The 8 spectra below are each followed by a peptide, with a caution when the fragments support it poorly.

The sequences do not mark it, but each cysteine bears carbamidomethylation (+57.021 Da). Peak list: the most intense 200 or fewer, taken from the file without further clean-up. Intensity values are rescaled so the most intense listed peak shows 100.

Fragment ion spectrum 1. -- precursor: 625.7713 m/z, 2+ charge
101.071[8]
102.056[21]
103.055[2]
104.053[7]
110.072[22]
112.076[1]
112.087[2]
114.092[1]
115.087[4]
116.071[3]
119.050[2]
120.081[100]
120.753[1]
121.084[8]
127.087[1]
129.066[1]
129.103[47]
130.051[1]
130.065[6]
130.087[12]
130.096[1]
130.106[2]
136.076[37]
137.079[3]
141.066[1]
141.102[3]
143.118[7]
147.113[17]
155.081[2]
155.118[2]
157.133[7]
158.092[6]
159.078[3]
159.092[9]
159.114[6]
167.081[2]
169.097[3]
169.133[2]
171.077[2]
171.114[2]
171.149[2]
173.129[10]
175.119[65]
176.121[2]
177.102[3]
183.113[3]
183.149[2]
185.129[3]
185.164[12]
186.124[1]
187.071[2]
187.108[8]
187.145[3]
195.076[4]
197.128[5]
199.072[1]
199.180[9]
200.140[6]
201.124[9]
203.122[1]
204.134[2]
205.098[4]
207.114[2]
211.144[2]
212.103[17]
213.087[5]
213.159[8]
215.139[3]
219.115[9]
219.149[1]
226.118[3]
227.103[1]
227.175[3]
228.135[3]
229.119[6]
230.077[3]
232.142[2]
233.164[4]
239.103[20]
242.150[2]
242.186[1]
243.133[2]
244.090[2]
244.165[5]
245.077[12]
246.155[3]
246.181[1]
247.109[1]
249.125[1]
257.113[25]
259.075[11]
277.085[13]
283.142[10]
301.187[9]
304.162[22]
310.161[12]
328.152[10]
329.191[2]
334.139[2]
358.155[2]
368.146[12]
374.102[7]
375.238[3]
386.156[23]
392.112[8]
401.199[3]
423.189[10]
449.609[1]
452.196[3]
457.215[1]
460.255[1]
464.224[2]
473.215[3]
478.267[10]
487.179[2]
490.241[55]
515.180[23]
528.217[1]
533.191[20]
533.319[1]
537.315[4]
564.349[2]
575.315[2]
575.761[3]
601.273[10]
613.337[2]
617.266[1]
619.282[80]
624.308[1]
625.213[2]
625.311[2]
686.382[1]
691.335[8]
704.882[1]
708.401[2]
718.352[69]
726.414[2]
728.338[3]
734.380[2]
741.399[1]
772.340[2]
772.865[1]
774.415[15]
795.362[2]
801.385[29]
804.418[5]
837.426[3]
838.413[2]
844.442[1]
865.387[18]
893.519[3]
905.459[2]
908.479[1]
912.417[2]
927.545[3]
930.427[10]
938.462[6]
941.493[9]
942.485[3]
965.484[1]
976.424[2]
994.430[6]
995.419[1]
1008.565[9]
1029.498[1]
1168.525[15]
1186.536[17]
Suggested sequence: (fo)-LDEM(ox)VEWER
Estimated probability: 0.85
Other possibilities: none close
Calculated monoisotopic mass: 1249.5285 Da
Source protein: Sodium stibogluconate resistance protein (Tb07.27E10.660, Q57ZF5)
What each peak is:
619.282 → y4
718.352 → y5
175.119 → y1
490.241 → y3
801.385 → y6-CH4SO
257.113 → b2
515.180 → b4-H2O
386.156 → b3
304.162 → y2
102.056 → imm. E
239.103 → b2-H2O
533.191 → b4
865.387 → y6
368.146 → b3-H2O
601.273 → y4-H2O
930.427 → y7-CH4SO
159.092 → imm. W
392.112 → int. DEM(ox)
104.053 → imm. M
374.102 → int. DEM(ox)-H2O
994.430 → y7
158.092 → y1-NH3
229.119 → a2
473.215 → y3-NH3
976.424 → y7-H2O
176.121 → y1 iso1
112.087 → imm. R-NH3
114.092 → a1

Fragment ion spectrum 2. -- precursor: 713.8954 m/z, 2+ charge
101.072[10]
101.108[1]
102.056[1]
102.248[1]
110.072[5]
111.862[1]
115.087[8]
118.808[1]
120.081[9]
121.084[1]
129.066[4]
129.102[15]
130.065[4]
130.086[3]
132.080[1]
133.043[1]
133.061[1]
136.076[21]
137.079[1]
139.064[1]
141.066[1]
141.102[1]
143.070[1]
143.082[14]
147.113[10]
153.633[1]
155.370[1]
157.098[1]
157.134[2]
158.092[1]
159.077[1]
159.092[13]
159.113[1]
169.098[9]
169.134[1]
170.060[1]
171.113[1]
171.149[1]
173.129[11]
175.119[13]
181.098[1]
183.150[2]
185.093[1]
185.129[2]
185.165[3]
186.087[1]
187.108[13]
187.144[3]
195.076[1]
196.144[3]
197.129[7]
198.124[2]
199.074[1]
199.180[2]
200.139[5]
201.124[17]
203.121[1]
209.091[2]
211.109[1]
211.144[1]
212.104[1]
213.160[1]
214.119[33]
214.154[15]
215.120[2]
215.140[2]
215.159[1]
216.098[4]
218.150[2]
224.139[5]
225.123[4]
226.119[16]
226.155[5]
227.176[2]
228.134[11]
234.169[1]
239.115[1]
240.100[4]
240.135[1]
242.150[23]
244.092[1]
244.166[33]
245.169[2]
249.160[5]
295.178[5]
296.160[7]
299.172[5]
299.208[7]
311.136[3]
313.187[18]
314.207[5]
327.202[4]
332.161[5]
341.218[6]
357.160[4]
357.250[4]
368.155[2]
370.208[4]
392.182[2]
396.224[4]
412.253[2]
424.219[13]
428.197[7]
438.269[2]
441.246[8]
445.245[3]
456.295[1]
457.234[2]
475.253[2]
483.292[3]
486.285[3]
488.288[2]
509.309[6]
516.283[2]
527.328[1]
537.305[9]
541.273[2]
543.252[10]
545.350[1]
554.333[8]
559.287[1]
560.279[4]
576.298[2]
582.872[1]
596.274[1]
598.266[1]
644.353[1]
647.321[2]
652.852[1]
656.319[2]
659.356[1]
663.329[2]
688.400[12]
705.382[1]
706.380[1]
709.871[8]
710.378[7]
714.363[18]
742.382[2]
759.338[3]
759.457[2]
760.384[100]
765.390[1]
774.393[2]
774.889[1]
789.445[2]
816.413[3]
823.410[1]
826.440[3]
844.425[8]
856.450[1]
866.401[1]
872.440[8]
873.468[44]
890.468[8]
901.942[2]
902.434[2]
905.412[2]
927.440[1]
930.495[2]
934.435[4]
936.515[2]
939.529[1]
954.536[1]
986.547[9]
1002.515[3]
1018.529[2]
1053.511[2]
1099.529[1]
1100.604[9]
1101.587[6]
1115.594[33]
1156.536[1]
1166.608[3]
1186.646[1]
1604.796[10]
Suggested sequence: AAALNIIPS(fo)TTGAAK
Estimated probability: 0.35
Other possibilities: AAALNIIPSTT(fo)GAAK (prob. 0.30); AAALNIIPST(fo)TGAAK (prob. 0.20)
The doubt is over which residue is modified.
Source protein: Glyceraldehyde-3-phosphate dehydrogenase, glycosomal (P22512)
What each peak is for the first candidate:
760.384 → y8
873.468 → y9
214.119 → b3
201.124 → y2-NH3
129.102 → y1-H2O
143.082 → b2
424.219 → b5-NH3
147.113 → y1
537.305 → b6-NH3
1100.604 → y11
986.547 → y10
115.087 → a2
554.333 → b6
441.246 → b5
299.208 → a4
341.218 → int. LNI
200.139 → y2-H2O
299.172 → int. ALN
370.208 → int. AALN
327.202 → b4
130.086 → y1-NH3
412.253 → int. ALNI
215.120 → b3 iso1
742.382 → y8-H2O
218.150 → y2
663.329 → y7
438.269 → int. NIIP
705.382 → parent-NH3²⁺
856.450 → y9-NH3
101.108 → imm. K

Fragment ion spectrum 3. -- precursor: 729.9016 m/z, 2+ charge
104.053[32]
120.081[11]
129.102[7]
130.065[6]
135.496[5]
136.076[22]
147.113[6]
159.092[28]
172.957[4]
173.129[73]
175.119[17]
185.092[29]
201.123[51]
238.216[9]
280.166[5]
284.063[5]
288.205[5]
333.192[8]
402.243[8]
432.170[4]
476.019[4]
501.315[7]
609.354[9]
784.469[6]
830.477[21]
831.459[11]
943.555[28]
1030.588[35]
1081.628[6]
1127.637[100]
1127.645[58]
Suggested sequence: SLMPSLS(fo)TLVNLR
Estimated probability: 0.55
Other possibilities: SLMPSLST(fo)LVNLR (prob. 0.35)
The doubt is over which residue is modified.
Source protein: Acetyl-CoA carboxylase, putative (Tb08.10K10.720, Q57YR7)
What each peak is for the first candidate:
173.129 → a2
1127.645 → y10
201.123 → b2
1030.588 → y9
104.053 → imm. M
185.092 → int. PS
943.555 → y8
830.477 → y7
175.119 → y1
402.243 → y3
501.315 → y4
288.205 → y2

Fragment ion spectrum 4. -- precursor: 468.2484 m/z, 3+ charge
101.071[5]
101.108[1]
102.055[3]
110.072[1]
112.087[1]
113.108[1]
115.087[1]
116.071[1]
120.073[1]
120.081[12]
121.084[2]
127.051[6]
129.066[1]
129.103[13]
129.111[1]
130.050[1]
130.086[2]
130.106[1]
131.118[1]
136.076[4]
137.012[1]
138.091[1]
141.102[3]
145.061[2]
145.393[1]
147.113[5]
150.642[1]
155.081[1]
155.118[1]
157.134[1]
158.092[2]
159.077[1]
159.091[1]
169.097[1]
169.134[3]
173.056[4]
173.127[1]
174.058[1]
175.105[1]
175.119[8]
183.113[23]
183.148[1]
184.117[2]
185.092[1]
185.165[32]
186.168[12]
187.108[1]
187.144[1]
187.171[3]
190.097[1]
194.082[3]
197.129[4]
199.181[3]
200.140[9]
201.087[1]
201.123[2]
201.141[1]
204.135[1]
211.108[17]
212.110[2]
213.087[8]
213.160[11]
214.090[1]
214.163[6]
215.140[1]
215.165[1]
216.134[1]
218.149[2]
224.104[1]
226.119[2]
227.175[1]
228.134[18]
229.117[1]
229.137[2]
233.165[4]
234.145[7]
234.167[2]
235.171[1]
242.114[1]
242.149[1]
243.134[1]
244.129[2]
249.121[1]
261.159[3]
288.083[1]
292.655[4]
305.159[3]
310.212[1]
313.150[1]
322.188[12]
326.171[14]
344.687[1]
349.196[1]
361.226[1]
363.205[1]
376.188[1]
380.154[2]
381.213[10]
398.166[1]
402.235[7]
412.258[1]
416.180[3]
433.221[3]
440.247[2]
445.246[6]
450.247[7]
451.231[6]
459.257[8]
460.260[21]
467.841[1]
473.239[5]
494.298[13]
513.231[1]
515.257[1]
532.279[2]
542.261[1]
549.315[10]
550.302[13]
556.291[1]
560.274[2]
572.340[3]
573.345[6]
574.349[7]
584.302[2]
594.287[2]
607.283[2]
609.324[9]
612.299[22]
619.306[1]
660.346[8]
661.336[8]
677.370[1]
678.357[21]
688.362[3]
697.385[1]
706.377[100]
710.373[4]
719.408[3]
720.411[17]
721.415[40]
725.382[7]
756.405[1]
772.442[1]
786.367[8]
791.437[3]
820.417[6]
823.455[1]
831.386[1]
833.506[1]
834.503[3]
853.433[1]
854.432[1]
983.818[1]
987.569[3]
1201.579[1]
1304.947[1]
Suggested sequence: GDDKPVIQVQ(deam)FR
Estimated probability: 0.55
Other possibilities: GDDKPVIQ(deam)VQFR (prob. 0.45)
The doubt is over which residue is modified.
Source protein: Heat shock 70 kDa protein 4 (P11145)
What each peak is for the first candidate:
612.299 → b6
678.357 → y5
550.302 → y4
120.081 → imm. F
322.188 → y2
175.119 → y1
661.336 → y5-NH3
725.382 → b7
451.231 → y3
101.071 → imm. Q
173.056 → b2
433.221 → y3-H2O
305.159 → y2-NH3
987.569 → y8
416.180 → b4
791.437 → y6
121.084 → imm. F iso1
158.092 → y1-NH3
145.061 → a2
594.287 → b6-H2O
532.279 → b10-H2O²⁺
226.119 → y3²⁺
584.302 → a6
398.166 → b4-H2O
697.385 → a7
513.231 → b5
174.058 → b2 iso1
112.087 → imm. R-NH3
288.083 → b3
101.108 → imm. K

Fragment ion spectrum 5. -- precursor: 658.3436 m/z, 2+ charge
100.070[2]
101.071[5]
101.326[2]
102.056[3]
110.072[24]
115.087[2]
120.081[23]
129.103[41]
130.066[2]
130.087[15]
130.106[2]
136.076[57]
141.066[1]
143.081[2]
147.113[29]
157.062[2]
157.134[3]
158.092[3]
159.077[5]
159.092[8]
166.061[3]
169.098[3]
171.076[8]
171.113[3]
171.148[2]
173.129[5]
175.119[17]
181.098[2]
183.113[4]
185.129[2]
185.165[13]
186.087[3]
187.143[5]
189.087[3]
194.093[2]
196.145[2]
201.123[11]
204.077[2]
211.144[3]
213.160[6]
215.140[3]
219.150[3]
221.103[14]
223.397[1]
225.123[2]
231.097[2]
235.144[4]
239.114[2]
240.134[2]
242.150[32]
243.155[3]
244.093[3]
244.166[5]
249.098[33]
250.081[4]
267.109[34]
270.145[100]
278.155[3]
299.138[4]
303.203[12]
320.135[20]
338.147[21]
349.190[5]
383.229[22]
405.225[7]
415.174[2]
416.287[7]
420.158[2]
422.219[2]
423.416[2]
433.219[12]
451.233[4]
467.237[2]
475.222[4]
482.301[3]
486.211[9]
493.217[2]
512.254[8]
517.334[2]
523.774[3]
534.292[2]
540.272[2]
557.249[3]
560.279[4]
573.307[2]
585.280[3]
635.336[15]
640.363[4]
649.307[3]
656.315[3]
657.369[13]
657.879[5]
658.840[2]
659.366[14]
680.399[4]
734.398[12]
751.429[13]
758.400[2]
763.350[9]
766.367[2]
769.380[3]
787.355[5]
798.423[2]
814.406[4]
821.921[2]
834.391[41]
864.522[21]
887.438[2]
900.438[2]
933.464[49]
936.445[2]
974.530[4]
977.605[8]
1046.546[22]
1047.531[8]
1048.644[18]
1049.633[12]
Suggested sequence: (fo)-AAVIVANHYAMK
Estimated probability: 0.80
Other possibilities: none close
What each peak is:
270.145 → b3
136.076 → imm. Y
933.464 → y8
834.391 → y7
129.103 → y1-H2O
242.150 → a3
147.113 → y1
110.072 → imm. H
383.229 → b4
1046.546 → y9
130.087 → y1-NH3
185.165 → int. VI-CO
486.211 → int. ANHY
763.350 → y6
171.076 → b2
512.254 → y4
213.160 → int. VI
349.190 → y3
649.307 → y5
278.155 → y2
186.087 → int. AN
523.774 → y9²⁺
158.092 → int. AN-CO
482.301 → b5
243.155 → a3 iso1
171.113 → int. AV
467.237 → y8²⁺
415.174 → int. NHY
143.081 → a2
573.307 → y10²⁺
130.106 → y1-H2O iso1

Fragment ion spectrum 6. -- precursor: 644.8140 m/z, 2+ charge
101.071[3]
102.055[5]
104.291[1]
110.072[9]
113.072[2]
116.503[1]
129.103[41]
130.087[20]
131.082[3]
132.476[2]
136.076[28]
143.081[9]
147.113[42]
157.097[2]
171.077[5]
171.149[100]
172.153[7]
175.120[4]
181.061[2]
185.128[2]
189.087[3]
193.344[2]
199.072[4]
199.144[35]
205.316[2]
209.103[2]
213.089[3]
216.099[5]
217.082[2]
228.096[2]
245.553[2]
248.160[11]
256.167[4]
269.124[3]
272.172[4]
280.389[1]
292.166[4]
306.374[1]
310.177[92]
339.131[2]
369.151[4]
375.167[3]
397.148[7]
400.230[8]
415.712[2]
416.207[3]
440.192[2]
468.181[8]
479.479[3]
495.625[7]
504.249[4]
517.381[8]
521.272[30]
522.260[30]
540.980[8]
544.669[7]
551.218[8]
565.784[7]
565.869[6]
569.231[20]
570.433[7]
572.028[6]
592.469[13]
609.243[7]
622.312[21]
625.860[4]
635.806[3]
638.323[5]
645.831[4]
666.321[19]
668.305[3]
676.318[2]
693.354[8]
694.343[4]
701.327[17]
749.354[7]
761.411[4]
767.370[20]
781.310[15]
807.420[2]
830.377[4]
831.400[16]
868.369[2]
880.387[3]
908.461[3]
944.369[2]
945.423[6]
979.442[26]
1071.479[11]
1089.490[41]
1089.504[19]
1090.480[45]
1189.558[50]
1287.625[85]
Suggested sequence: VVGSDHATPN(deam)YK
Estimated probability: 0.99
Other possibilities: none close
Calculated monoisotopic mass: 1287.6095 Da
Source protein: Acetyl-CoA carboxylase, putative (Tb08.10K10.720, Q57YR7)
What each peak is:
171.149 → a2
310.177 → y2
1189.558 → y11
1090.480 → y10
147.113 → y1
129.103 → y1-H2O
199.144 → b2
522.260 → y4
136.076 → imm. Y
979.442 → b10
767.370 → b8
130.087 → y1-NH3
666.321 → b7
831.400 → y7
110.072 → imm. H
749.354 → b8-H2O
397.148 → int. GSDH
172.153 → a2 iso1
638.323 → a7
504.249 → y4-H2O
694.343 → y6
292.166 → y2-H2O
256.167 → b3
416.207 → y7²⁺
635.806 → parent-H2O²⁺
213.089 → int. PN(deam)
209.103 → int. HA
157.097 → int. VG

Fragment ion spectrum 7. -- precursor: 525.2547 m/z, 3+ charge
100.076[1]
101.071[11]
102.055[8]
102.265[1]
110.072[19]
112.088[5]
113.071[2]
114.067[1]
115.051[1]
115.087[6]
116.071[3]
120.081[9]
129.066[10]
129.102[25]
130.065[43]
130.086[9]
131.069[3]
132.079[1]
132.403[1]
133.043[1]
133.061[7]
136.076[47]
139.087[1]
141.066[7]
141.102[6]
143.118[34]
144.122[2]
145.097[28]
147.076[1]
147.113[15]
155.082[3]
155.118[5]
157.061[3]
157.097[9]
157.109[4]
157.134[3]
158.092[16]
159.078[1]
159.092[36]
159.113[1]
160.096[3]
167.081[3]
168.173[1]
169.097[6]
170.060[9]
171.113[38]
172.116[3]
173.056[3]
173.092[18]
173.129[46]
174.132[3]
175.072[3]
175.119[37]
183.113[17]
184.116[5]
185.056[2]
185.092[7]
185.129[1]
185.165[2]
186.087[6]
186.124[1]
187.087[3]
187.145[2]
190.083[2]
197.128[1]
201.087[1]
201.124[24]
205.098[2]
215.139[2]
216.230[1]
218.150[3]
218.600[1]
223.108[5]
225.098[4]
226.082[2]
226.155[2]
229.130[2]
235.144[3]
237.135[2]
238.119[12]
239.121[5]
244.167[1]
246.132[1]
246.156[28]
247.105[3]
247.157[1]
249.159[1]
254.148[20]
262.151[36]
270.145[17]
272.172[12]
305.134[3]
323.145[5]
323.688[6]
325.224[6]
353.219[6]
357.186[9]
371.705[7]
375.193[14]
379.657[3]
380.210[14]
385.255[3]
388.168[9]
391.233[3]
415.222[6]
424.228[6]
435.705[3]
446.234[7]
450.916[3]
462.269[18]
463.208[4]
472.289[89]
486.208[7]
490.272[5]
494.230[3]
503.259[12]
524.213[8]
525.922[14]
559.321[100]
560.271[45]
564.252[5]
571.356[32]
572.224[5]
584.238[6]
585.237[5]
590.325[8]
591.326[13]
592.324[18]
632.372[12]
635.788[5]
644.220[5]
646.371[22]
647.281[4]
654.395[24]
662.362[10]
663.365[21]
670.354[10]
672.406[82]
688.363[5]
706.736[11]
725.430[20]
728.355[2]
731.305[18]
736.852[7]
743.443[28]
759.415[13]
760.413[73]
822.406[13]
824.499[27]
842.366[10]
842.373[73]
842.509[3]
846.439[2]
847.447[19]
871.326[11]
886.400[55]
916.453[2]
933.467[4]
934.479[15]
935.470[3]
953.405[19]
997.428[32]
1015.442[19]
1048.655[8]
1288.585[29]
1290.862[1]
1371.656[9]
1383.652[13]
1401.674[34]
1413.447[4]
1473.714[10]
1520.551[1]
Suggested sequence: TAIAYAEKEPSSLR, carrying a calcium ion in place of two protons (+37.947 Da) at an undetermined site
Estimated probability: 0.90
Other possibilities: none close
Source protein: Acetyl-CoA carboxylase, putative (Tb08.10K10.720, Q57YR7)
What each peak is:
559.321 → y5
886.400 → b8
136.076 → imm. Y
175.119 → y1
1401.674 → y12
997.428 → b9-H2O
1288.585 → y11
145.097 → a2
1015.442 → b9
173.092 → b2
462.269 → y4
158.092 → y1-NH3
1383.652 → y12-H2O
670.354 → y6-H2O
102.055 → imm. E
736.852 → y13²⁺
112.088 → imm. R-NH3
635.788 → y11-H2O²⁺
688.363 → y6
157.109 → y1-H2O
155.082 → b2-H2O

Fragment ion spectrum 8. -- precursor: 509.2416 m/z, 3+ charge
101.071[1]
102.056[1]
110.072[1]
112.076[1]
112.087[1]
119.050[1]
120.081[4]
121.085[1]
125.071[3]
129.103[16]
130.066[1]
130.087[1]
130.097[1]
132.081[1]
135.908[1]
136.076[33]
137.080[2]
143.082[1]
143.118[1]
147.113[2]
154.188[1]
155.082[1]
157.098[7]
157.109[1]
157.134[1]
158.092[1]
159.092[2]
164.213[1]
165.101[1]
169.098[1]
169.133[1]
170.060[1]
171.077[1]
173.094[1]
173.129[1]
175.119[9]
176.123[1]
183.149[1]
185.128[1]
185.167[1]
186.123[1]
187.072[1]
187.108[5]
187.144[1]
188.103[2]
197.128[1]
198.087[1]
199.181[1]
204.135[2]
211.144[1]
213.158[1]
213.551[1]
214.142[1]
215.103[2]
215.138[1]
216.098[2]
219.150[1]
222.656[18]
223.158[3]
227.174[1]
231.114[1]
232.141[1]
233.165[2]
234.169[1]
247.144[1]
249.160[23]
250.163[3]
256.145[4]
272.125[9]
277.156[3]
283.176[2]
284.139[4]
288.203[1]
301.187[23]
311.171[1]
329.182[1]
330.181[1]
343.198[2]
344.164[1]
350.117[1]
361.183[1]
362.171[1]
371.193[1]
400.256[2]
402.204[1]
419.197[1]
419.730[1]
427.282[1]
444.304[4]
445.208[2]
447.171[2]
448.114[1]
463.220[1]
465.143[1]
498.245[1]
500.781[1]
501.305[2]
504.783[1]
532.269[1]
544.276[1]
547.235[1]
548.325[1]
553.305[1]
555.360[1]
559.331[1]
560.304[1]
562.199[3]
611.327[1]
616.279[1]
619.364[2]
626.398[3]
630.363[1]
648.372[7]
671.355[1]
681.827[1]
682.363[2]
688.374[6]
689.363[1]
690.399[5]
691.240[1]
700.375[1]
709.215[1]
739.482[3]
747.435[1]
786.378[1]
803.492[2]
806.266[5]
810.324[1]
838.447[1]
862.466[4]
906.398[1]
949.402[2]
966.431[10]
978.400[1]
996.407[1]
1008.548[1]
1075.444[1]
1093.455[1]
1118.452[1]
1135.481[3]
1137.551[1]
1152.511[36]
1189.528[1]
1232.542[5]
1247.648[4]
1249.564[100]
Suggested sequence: YLPWM(diox)DEDIRR
Estimated probability: 0.85
Other possibilities: none close
Calculated monoisotopic mass: 1524.7031 Da
Source protein: Sodium stibogluconate resistance protein (Tb07.27E10.660, Q57ZF5)
What each peak is:
1249.564 → y9
1152.511 → y8
136.076 → imm. Y
249.160 → a2
222.656 → y3²⁺
966.431 → y7
175.119 → y1
688.374 → y5
806.266 → int. PWM(diox)DED
1232.542 → y9-NH3
256.145 → int. PW-CO
284.139 → int. PW
444.304 → y3
277.156 → b2
1135.481 → y8-NH3
223.158 → y3²⁺ iso1
562.199 → int. PWM(diox)D
250.163 → a2 iso1
137.080 → imm. Y iso1
949.402 → y7-NH3
447.171 → int. PWM(diox)
159.092 → imm. W
616.279 → y9-H2O²⁺
112.087 → imm. R-NH3
559.331 → y4
402.204 → y6²⁺
350.117 → int. WM(diox)
183.149 → int. LP-CO
691.240 → int. PWM(diox)DE
211.144 → int. LP
786.378 → y6-NH3
465.143 → int. WM(diox)D
176.123 → y1 iso1
102.056 → imm. E
214.142 → y3-NH3²⁺
427.282 → y3-NH3
681.827 → y10²⁺
158.092 → y1-NH3
157.109 → y1-H2O

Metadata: The sample derives from Trypanosoma brucei. Proteolytic enzyme: trypsin. Which instrument? Q Exactive. Where isotope peaks gave a fragment's charge, it was converted to its singly charged m/z.